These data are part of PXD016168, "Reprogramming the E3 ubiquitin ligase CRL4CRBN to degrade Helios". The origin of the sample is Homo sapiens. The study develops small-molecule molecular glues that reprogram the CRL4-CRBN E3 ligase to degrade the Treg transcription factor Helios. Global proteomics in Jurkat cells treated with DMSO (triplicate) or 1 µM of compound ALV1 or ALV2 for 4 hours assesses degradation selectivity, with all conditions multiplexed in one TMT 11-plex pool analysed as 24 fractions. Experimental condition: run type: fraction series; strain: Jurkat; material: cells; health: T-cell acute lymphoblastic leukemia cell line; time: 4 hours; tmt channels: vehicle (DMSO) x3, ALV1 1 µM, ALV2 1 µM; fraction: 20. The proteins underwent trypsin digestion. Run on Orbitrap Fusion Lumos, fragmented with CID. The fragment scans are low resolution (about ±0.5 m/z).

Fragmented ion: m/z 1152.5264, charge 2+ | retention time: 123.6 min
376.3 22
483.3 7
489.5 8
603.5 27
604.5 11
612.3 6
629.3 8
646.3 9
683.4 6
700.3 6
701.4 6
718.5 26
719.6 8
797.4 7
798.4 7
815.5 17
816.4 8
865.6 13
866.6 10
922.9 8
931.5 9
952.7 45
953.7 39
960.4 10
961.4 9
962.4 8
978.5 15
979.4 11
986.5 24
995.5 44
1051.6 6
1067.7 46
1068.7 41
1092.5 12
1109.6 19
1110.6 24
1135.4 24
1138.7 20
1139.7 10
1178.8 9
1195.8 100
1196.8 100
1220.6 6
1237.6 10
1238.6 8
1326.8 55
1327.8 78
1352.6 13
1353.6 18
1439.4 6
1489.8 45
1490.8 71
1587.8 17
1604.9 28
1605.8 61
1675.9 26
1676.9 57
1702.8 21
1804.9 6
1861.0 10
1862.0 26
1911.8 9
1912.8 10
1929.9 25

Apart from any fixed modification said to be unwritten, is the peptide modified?
Yes, namely a TMT 6/10/11-plex tag on K18.

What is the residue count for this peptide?
The peptide is 18 residues long.

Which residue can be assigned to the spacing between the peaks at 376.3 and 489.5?
The spacing comes out at 113.2. That corresponds to leucine or isoleucine (L/I), residue mass 113.1.

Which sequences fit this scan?
WEQGQADYMGADSFDNIK(+229.16) (prob. 0.99)

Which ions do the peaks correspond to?
376.3 is y(1); 489.5 is y(2); 603.5 is y(3); 718.5 is y(4); 865.6 is y(5); 952.7 is y(6); 1067.7 is y(7); 1138.7 is y(8); 1195.8 is y(9); 1326.8 is y(10); 1489.8 is y(11); 1604.9 is y(12); 1675.9 is y(13); 1861.0 is y(15); 995.5 is y(16)²⁺; 629.3 is b(5); 700.3 is b(6); 815.5 is b(7); 978.5 is b(8); 1109.6 is b(9); 1237.6 is b(11); 1352.6 is b(12); 701.4 is y(4)-NH3; 1178.8 is y(9)-NH3; 1587.8 is y(12)-NH3; 483.3 is b(4)-H2O; 612.3 is b(5)-NH3; 683.4 is b(6)-NH3; 797.4 is b(7)-H2O; 960.4 is b(8)-H2O; 1092.5 is b(9)-NH3; 1220.6 is b(11)-NH3; 1911.8 is b(17)-NH3; 604.5 is y(3) M+1; 719.6 is y(4) M+1; 816.4 is b(7) M+1; 866.6 is y(5) M+1; 979.4 is b(8) M+1; 1139.7 is y(8) M+1; 1238.6 is b(11) M+1; 1912.8 is b(17)-NH3 M+1

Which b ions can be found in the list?
b5, b6, b7, b8, b9, b11 and b12.

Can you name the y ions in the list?
y1, y2, y3, y4, y5, y6, y7, y8, y9, y10, y11, y12, y13, y15 and y16.

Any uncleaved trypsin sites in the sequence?
Missed cleavages: none.

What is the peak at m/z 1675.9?
At m/z 1675.9: y(13), corresponding to the last 13 residues (ADYMGADSFDNIK), charge 1+.